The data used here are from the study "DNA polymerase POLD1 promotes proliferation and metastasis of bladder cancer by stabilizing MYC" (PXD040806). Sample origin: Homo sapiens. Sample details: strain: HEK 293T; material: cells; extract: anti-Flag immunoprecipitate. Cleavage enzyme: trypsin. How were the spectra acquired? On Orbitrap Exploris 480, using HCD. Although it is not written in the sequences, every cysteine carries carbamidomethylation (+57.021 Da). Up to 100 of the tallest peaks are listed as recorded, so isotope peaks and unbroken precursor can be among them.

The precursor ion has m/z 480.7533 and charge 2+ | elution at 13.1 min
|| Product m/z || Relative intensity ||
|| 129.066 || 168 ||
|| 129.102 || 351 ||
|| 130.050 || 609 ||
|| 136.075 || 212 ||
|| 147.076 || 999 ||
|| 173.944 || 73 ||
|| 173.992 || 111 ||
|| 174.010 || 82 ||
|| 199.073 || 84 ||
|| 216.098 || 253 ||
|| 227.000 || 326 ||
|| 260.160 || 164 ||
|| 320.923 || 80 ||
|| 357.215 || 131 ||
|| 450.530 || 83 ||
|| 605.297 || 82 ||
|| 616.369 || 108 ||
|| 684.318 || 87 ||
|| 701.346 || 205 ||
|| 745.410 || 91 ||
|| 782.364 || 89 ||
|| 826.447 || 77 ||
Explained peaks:
y1: 147.08
y1-NH3: 130.05
b2: 216.10
b6: 701.35
y1-H2O: 129.07
y2: 260.16
int(EKV): 357.22
y5: 616.37
y6: 745.41
b6-NH3: 684.32
b2-NH3: 199.07
Call: TNEKVELQ (prob. 98%)
Modifications: none | Calculated monoisotopic mass: 959.4924 Da | Bonds covered: 4 of 7